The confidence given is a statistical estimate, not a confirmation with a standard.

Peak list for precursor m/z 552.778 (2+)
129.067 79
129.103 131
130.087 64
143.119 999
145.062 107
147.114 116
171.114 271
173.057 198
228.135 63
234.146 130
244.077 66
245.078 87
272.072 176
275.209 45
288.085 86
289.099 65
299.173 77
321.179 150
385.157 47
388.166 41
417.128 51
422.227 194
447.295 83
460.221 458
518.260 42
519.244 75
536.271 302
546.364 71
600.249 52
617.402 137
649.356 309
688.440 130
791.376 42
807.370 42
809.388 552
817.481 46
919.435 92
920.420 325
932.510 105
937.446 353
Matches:
- [+43.0058]-EDEAAVTAKK (prob. 90%)
Elemental formula: C45H77N13O19; Share of listed intensity explained: 21%; Backbone bonds with an ion: 8 of 9; Species: Trichoplusia ni
Ion assignments:
129.067 79 n/a
129.103 131 y1-H2O
130.087 64 y1-NH3
143.119 999 n/a
145.062 107 a1
147.114 116 y1
171.114 271 n/a
173.057 198 b1
228.135 63 n/a
234.146 130 n/a
244.077 66 n/a
245.078 87 n/a
272.072 176 n/a
275.209 45 y2
288.085 86 b2
289.099 65 n/a
299.173 77 n/a
321.179 150 n/a
385.157 47 n/a
388.166 41 n/a
417.128 51 b3
422.227 194 n/a
447.295 83 y4
460.221 458 n/a
518.260 42 n/a
519.244 75 n/a
536.271 302 n/a
546.364 71 y5
600.249 52 n/a
617.402 137 y6
649.356 309 n/a
688.440 130 y7
791.376 42 n/a
807.370 42 n/a
809.388 552 n/a
817.481 46 y8
919.435 92 n/a
920.420 325 n/a
932.510 105 y9
937.446 353 n/a

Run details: In terms of species, the sample is from Trichoplusia ni. Sample details: strain: High Five cells; material: purified recombinant human UBR4/KCMF1/CALM1 complex with copurified insect proteins; extract: HisTrap affinity and size-exclusion purification. Digestion of the proteins employed trypsin. Setup: Orbitrap Exploris 480, HCD.